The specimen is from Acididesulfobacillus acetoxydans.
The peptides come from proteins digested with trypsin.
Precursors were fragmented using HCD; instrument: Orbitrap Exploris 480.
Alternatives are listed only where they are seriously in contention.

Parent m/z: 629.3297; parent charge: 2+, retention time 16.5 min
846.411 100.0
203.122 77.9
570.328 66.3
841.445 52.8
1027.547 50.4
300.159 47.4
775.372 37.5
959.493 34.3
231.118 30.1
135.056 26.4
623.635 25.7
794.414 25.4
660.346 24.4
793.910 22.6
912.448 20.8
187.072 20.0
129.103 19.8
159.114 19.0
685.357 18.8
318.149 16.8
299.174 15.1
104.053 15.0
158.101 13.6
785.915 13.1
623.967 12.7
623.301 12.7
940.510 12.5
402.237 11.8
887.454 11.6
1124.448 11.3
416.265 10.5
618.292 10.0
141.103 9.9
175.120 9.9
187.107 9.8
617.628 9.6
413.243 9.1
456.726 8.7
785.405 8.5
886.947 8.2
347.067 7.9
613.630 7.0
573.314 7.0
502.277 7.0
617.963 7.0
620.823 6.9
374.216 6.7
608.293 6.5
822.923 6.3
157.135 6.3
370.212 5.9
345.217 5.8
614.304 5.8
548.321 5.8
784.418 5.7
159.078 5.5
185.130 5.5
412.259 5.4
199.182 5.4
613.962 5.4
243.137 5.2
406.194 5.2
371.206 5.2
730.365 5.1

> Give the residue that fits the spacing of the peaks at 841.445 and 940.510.
Gap: 99.065 | Match: valine (V) | Residue mass: 99.068

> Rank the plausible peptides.
MVSVGVDPAGPTK (secure, 99%)

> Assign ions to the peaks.
ion	m/z
immonium M	104.053
y1-H2O	129.103
a2	203.122
b2	231.118
b3	318.149
y3	345.217
y4	402.237
y6	570.328
b6	573.314
precursor-NH3(2+)	620.823
y7	685.357
y8	784.418
y9	841.445
y10	940.510
y11	1027.547